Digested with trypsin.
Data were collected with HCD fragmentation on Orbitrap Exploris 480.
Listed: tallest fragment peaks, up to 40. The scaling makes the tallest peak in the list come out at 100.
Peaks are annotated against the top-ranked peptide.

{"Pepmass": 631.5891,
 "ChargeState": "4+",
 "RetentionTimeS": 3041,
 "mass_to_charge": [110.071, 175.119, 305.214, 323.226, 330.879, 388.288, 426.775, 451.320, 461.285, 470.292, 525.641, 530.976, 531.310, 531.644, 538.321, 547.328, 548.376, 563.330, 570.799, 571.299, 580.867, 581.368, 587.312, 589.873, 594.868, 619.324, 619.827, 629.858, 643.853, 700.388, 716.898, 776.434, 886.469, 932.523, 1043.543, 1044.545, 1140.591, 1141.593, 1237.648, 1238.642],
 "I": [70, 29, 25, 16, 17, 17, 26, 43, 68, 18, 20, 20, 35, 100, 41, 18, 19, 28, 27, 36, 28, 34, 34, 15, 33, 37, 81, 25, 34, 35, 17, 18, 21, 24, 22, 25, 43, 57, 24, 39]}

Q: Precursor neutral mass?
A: A neutral mass of 2522.327 Da follows from (m/z − 1.00728) × 4.

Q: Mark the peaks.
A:
imm H: 110.07
y1+: 175.12
intact tag: 305.21
b2++: 426.78
b3-H3PO4++: 461.29
b5-H3PO4++: 538.32
y4+: 563.33
y10++: 570.80
y10++ iso1: 571.30
b5++: 587.31
b6-H3PO4++: 594.87
y11++: 619.32
b6++: 643.85
y5+: 700.39
y9+: 1043.54
y9+ iso1: 1044.55
y10+: 1140.59
y10+ iso1: 1141.59
y11+: 1237.65

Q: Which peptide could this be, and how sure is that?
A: [TMTpro]-K[TMTpro]DS[Phospho]PGIPPSANAHQLFR - very strong, 99%

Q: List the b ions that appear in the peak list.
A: b2, b5 and b6.

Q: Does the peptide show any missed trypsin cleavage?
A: The sequence shows 1: after K1.